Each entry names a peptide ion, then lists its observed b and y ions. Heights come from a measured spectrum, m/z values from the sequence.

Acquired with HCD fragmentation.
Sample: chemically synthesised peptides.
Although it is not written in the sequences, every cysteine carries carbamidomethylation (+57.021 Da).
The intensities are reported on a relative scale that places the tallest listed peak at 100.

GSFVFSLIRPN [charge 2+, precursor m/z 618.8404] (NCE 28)
133.0608	1	y1
145.0608	1	b2
230.1135	39	y2
292.1292	41	b3
306.6950	1	y5++
350.2110	1	y6++
386.2146	32	y3
391.1976	32	b4
423.7452	3	y7++
473.2794	1	y8++
499.2987	43	y4
504.2873	2	b9++
538.2660	7	b5
546.8137	1	y9++
552.8137	1	b10++
612.3828	21	y5
625.2980	3	b6
699.4148	66	y6
738.3821	2	b7
846.4832	100	y7
851.4662	1	b8
945.5516	15	y8
1007.5673	19	b9
1092.6200	1	y9

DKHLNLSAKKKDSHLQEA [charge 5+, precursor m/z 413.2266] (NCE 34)
191.0977	27	b3++
244.1292	57	b2
304.6612	45	b5++
361.2032	27	b6++
381.1881	71	b3
395.2192	21	y10+++
404.7192	14	b7++
460.2649	12	b12+++
494.2722	52	b4
504.2853	14	b9++
534.9619	100	b14+++
572.6566	70	b15+++
608.3151	31	b5
615.3428	14	b16+++

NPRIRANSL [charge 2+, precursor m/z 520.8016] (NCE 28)
132.1019	9	y1
212.1030	6	b2
219.1339	30	y2
319.1983	22	b5++
354.7168	12	b6++
368.2041	16	b3
411.7383	16	b7++
415.2538	32	y7++
455.2543	100	b8++
463.7802	38	y8++
481.2881	11	b4
560.3151	12	y5
637.3893	7	b5
673.3992	31	y6

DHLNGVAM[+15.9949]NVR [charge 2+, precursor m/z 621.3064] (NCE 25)
175.1190	11	y1
253.0931	100	b2
366.1772	61	b3
480.2201	15	b4
563.7929	17	y10++
606.3028	33	y5
636.3100	19	b6
707.3471	4	b7
762.3927	37	y7
876.4356	64	y8
989.5197	49	y9

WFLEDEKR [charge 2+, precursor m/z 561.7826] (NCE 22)
175.1190	6	y1
303.2139	18	y2
334.1550	47	b2
395.2087	13	y6++
432.2565	5	y3
447.2391	9	b3
468.7429	16	y7++
547.2834	13	y4
576.2817	4	b4
676.3260	32	y5
691.3086	4	b5
789.4101	100	y6
820.3512	8	b6
936.4785	21	y7

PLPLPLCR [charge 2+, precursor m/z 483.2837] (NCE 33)
175.1190	6	y1
211.1441	51	b2
273.1469	11	y4++
308.1969	4	b3
329.6889	2	y5++
378.2153	24	y6++
434.7573	3	y7++
448.2337	1	y3
545.2864	71	y4
658.3705	6	y5
755.4233	100	y6
868.5073	4	y7